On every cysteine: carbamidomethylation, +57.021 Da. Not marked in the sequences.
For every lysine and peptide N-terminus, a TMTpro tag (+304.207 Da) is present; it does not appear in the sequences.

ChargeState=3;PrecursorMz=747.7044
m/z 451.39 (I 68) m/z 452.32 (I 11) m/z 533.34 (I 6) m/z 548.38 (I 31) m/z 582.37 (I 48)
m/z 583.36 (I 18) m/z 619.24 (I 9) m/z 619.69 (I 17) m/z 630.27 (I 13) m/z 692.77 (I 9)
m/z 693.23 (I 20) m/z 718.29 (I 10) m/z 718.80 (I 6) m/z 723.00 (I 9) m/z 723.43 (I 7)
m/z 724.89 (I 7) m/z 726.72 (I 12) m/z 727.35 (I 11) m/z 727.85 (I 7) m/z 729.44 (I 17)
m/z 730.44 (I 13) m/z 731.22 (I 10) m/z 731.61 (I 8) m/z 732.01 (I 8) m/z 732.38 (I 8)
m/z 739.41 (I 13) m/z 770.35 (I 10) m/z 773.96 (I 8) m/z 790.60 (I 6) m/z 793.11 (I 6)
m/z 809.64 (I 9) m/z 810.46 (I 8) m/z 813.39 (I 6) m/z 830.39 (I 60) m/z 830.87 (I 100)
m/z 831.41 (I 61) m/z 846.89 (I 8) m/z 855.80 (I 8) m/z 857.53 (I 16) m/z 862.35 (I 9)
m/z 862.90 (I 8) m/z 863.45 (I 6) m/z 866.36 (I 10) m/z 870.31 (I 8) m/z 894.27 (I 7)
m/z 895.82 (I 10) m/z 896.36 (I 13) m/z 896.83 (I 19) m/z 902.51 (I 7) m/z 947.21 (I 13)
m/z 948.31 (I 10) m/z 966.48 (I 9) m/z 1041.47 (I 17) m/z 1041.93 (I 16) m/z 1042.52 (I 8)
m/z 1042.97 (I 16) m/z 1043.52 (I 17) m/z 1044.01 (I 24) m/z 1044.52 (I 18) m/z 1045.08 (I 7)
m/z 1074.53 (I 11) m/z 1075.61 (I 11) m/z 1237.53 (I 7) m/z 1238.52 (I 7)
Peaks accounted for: 451.39 y1 +K, 582.37 y2 +M, 729.44 y3 +F, 857.53 y4 +Q, 727.35 b3 +MQY, 1074.53 b6 +SME, 1237.53 b7 +Y, 619.24 b7 2+, 692.77 b8 2+ +F, 830.87 b10 2+ +QF, 896.36 b11 2+ +M, 452.32 y1 isotope, 583.36 y2 isotope, 1238.52 b7 isotope
Best hit: MQYSMEYFQFMK
Match confidence: 99%
Mods: only the fixed ones
Formula: C91[13C]14H155N17[15N]4O26S3
Calculated monoisotopic mass: 2240.0965 Da
Error: -2.3 ppm
Explained intensity: 35%
Neutral mass: 2240.091 Da
Stretches of unproven order: M1-Y3, S4-E6

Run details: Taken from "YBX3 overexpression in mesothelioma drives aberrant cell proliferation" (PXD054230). Organism: Homo sapiens. Recorded for this sample: material: cultured cells; mixed conditions: mesothelioma patient-derived cell lines 7T, 8T, 13T and healthy primary control cells. The sample was digested using trypsin. How were the spectra acquired? On Orbitrap Fusion Lumos, using CID. The fragment scans are low resolution (about ±0.5 m/z).